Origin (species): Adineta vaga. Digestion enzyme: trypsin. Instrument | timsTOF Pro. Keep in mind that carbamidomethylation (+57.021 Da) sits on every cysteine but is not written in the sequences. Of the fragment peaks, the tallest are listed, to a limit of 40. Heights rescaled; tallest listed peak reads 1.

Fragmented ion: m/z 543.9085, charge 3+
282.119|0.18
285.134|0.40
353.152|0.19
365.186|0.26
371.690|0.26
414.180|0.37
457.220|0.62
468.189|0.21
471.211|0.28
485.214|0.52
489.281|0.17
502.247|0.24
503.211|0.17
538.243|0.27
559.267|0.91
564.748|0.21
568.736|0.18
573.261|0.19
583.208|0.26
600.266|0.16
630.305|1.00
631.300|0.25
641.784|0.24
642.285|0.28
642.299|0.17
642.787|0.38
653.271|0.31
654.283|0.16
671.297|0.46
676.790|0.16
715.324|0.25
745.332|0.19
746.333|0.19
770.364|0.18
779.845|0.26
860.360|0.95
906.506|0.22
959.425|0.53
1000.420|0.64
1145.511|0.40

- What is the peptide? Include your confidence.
  1. AEFHWVDDAGHSMK (confidence 0.99)

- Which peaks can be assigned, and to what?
  * 365.186 = y(3)
* 502.247 = y(4)
* 559.267 = y(5)
* 630.305 = y(6)
* 745.332 = y(7)
* 860.360 = y(8)
* 959.425 = y(9)
* 1145.511 = y(10)
* 573.261 = y(10)^2+
* 641.784 = y(11)^2+
* 715.324 = y(12)^2+
* 779.845 = y(13)^2+
* 485.214 = b(4)
* 671.297 = b(5)
* 770.364 = b(6)
* 1000.420 = b(8)
* 564.748 = b(10)^2+
* 676.790 = b(12)^2+
* 471.211 = y(9)-H2O^2+
* 457.220 = a(4)
* 282.119 = internal GHS
* 285.134 = internal FH
* 414.180 = internal EFH
* 538.243 = internal HWVD
* 642.285 = y(11)^2+ M+1
* 642.787 = y(11)^2+ M+2

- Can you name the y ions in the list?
  y3, y4, y5, y6, y7, y8, y9, y10, y11, y12 and y13.

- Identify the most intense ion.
  That's y(6) at m/z 630.305, in other words the last 6 residues (AGHSMK), charge 1+.